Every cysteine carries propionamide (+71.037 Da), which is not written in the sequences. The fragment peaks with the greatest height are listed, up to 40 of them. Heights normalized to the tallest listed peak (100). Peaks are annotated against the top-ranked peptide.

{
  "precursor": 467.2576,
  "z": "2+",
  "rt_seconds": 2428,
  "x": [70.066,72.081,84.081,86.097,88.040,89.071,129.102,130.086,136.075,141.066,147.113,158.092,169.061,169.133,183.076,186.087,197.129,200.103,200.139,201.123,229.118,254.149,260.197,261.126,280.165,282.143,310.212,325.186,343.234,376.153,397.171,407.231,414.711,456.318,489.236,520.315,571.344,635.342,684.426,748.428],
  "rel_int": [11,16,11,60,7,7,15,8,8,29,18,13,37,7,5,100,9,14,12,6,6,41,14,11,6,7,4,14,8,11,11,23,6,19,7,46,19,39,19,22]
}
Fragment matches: K-NH3 immonium = 84.081, L/I immonium = 86.097, D immonium = 88.040, y1-H2O = 129.102, y1-NH3 = 130.086, y1 = 147.113, a2 = 158.092, b2-NH3 = 169.061, b2 = 186.087, internal LD-CO = 201.123, internal LD = 229.118, y2 = 260.197, internal IM[+15.9949] = 261.126, b3-NH3 = 282.143, y3-CH4SO = 343.234, internal DIM[+15.9949] = 376.153, b4-NH3 = 397.171, y3 = 407.231, y4-CH4SO = 456.318, internal LDIM[+15.9949] = 489.236, y4 = 520.315, y5-CH4SO = 571.344, y5 = 635.342, y6-CH4SO = 684.426, y6 = 748.428
Ranked matches: {"ANLDIM[+15.9949]IK": "very strong"}
Modifications: oxidation on M6 | Calculated monoisotopic mass: 932.5001 Da | Precursor error: +0.6 ppm | Bonds covered: 6 of 7 | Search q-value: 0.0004

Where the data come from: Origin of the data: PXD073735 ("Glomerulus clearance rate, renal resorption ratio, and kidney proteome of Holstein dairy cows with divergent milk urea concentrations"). Species sampled: Bos taurus. Kidney cortex and medulla powder was lysed, separated by SDS-PAGE, and each lane cut into 10 slices for in-gel trypsin digestion. Peptides were run on EASY-nLC 1200 C18 nanoLC with a Q Exactive HF Orbitrap; slice data merged per animal. Experimental condition: strain: German Holstein; material: kidney cortex and medulla; medium: total mixed ration, 15% crude protein. Proteins were digested with trypsin. Spectra from Q Exactive HF.